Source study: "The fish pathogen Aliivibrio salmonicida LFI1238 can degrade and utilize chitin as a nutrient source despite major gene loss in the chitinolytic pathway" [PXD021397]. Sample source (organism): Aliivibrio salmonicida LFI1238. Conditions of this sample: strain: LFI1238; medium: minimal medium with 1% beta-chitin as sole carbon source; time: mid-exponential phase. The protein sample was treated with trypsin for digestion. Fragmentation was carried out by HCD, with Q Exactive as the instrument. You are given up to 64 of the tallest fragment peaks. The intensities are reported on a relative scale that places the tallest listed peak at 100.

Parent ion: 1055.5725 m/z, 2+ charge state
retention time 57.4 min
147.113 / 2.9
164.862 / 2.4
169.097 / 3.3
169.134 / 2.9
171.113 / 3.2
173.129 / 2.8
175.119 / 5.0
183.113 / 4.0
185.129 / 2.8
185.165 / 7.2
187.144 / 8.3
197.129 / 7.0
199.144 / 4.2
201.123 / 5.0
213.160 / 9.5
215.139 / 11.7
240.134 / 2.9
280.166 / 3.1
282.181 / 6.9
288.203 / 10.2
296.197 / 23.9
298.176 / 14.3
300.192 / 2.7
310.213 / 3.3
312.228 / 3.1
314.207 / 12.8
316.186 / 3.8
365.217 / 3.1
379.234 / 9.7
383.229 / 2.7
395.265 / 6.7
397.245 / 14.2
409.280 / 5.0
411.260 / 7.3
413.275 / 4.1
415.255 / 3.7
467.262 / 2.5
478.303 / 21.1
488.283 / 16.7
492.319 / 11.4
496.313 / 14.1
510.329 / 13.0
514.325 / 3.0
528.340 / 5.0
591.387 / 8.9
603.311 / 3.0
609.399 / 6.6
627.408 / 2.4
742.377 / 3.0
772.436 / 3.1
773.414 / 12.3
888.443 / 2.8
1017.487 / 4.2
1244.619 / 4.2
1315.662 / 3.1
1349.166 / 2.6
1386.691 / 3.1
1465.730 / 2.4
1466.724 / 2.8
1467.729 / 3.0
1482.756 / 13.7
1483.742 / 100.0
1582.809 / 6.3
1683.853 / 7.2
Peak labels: 175.119: y1, 288.203: y2, 488.283: y4, 603.311: y5, 773.414: y7, 888.443: y8, 1017.487: y9, 1244.619: y11, 1315.662: y12, 1386.691: y13, 1483.742: y14, 742.377: y14^2, 1582.809: y15, 1683.853: y16, 213.160: b2, 314.207: b3, 528.340: b5, 627.408: b6, 1465.730: y14-H2O, 1466.724: y14-NH3, 296.197: b3-H2O, 409.280: b4-H2O, 510.329: b5-H2O, 609.399: b6-H2O, 185.165: a2, 169.097: PA internal, 169.134: VP-CO internal, 171.113: AV internal, 173.129: TV-CO internal, 183.113: TV-H2O internal, 187.144: LT-CO internal, 197.129: VP internal, 201.123: TV internal, 215.139: LT internal, 240.134: PAA internal, 280.166: TVP-H2O internal, 298.176: TVP internal, 316.186: TIT internal, 411.260: ITVP internal, 415.255: TITV internal, 467.262: PAANI internal, 1467.729: y14-NH3 M+1
Putative peptide: VLTITVPAANIEDAVN[Deamidated]AELR (very strong, 99%)
Mods: deamidation on N16
Monoisotopic mass: 2109.1317 Da
Precursor mass error: -0.6 ppm
Intensity explained: 71%
Taxon: Aliivibrio salmonicida